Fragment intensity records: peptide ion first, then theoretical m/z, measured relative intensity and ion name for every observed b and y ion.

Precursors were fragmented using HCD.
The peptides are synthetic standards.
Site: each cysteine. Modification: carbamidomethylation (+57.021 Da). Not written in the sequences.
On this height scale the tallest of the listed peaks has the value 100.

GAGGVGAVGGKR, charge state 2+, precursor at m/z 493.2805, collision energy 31
129.066	11	b2
186.087	10	b3
243.109	25	b4
322.696	11	y7^2+
342.177	19	b5
372.230	17	y8^2+
400.741	13	y9^2+
417.257	15	y4
429.251	39	y10^2+
464.770	8	y11^2+
516.325	24	y5
587.362	15	y6
644.384	100	y7
743.452	10	y8
857.495	13	y10

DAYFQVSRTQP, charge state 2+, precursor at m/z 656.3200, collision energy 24
116.071	95	y1
187.071	14	b2
244.129	6	y2
345.177	8	y3
350.135	100	b3
408.222	6	y7^2+
481.756	17	y8^2+
484.235	19	b8^2+
497.203	28	b4
501.278	15	y4
534.759	16	b9^2+
563.288	13	y9^2+
588.310	68	y5
598.788	23	b10^2+
625.262	22	b5
687.378	60	y6
724.330	28	b6
811.362	6	b7
815.437	69	y7
962.505	55	y8
967.463	29	b8
1068.511	22	b9
1125.569	5	y9
1196.569	83	b10

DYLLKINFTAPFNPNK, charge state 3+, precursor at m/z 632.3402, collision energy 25
279.098	26	b2
358.208	8	y3
358.690	54	y6^2+
392.182	14	b3
394.208	10	y7^2+
430.747	1	b7^2+
472.251	5	y4
504.282	3	b8^2+
505.266	4	b4
554.805	6	b9^2+
590.324	2	b10^2+
619.320	6	y5
633.361	1	b5
695.878	8	y12^2+
716.373	100	y6
746.445	3	b6
752.420	20	y13^2+
787.410	27	y7
808.962	40	y14^2+
860.488	8	b7
888.457	10	y8
1007.556	8	b8
1035.526	2	y9
1108.604	3	b9
1149.569	2	y10
1179.641	6	b10
1262.653	2	y11

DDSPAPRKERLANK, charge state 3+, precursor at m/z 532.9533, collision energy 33
147.113	3	y1
231.061	34	b2
318.093	6	b3
556.338	8	y9^2+
591.857	8	y10^2+
640.383	100	y11^2+
668.852	1	b12^2+
683.899	54	y12^2+
725.873	5	b13^2+
741.413	7	y13^2+

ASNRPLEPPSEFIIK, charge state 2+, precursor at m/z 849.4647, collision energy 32
147.113	33	y1
260.197	39	y2
373.281	8	y3
429.220	14	b4
433.230	8	b8^2+
481.756	6	b9^2+
520.349	8	y4
525.272	6	b10^2+
589.794	33	b11^2+
639.357	6	b6
663.328	41	b12^2+
719.870	14	b13^2+
768.400	100	b7
776.412	6	b14^2+
833.477	2	y7
865.453	6	b8
930.529	24	y8
1049.537	4	b10
1178.580	55	b11
1269.709	6	y11
1325.648	51	b12
1438.733	37	b13
1551.817	12	b14

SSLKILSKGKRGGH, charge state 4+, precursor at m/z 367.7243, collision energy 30
156.077	18	y1
175.071	18	b2
213.098	2	y2
247.149	1	y7^3+
270.120	3	y3
276.160	7	y8^3+
277.662	2	y5^2+
288.155	1	b3
306.172	29	y6^2+
313.854	5	y9^3+
351.549	4	y10^3+
370.220	28	y7^2+
394.247	38	y11^3+
413.736	93	y8^2+
416.250	9	b4
426.221	5	y4
431.942	25	y12^3+
460.953	32	y13^3+
470.278	91	y9^2+
526.820	100	y10^2+
529.334	24	b5
554.316	6	y5
590.867	55	y11^2+
611.337	53	y6
642.419	2	b6
739.432	8	y7
826.464	20	y8
939.548	5	y9
1052.632	2	y10